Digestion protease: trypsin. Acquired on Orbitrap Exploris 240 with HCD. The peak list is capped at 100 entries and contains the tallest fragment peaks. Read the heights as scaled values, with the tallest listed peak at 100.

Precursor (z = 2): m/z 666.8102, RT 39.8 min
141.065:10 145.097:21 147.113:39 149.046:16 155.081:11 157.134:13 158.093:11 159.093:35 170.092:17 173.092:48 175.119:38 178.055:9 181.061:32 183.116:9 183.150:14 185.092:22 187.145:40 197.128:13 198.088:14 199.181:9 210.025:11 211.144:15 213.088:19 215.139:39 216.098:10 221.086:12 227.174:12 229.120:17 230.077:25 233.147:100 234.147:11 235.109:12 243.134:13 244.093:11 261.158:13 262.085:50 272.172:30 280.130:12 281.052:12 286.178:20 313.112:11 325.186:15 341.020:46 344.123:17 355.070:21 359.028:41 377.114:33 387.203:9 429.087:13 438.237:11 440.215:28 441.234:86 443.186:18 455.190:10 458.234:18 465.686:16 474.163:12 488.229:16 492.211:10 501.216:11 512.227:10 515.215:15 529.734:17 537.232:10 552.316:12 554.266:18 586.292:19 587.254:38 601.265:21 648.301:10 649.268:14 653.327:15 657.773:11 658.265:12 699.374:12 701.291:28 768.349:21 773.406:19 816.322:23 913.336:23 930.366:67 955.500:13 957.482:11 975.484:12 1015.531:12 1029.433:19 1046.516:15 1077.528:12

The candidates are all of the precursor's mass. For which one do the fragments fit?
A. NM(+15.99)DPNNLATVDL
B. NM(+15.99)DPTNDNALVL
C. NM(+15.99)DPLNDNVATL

C
Compare the matched b and y ions: 3 for A, 3 for B and 9 for C.

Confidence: secure
Assigned peaks: b_2-CH4SO = 198.088, y_2-H2O = 215.139, y_2 = 233.147, b_2 = 262.085, y_3-H2O = 286.178, PLN internal = 325.186, NDN internal = 344.123, b_3 = 377.114, DPLN internal = 440.215, NDNV internal = 443.186, b_4 = 474.163, b_5 = 587.254, PLNDNV internal = 653.327, b_6 = 701.291, b_7 = 816.322, b_8-NH3 = 913.336, b_8 = 930.366, b_9 = 1029.433